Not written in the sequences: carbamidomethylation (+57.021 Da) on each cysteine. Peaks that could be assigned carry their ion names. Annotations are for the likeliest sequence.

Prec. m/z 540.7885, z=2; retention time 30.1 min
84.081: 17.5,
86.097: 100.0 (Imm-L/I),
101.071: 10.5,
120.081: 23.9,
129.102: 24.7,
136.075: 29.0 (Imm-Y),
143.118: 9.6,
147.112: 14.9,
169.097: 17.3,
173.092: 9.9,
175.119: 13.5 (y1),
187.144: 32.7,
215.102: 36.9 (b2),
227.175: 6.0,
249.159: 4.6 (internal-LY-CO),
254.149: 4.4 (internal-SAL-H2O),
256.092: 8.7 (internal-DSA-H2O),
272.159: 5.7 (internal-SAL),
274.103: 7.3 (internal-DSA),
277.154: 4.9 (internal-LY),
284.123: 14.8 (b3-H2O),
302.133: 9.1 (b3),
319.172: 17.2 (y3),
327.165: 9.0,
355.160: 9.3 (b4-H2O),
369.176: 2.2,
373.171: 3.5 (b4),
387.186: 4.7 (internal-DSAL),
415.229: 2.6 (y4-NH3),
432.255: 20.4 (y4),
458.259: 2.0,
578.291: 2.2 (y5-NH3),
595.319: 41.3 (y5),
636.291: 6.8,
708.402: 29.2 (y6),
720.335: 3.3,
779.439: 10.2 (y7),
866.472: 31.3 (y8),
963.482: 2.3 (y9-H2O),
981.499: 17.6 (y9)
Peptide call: VDSALYLGSR (prob. 0.99)
PTMs: none
Monoisotopic mass: 1079.5611 Da
Mass error: +1.2 ppm
Intensity explained: 69%
Cleavages seen: 8 of 9
Precursor neutral mass: 1079.562 Da

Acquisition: The sample comes from Bos taurus. Sample details: material: rumen fluid; extract: SDS lysate, in-gel tryptic digest. Proteins were proteolysed with trypsin. Instrument for these spectra: Q Exactive HF.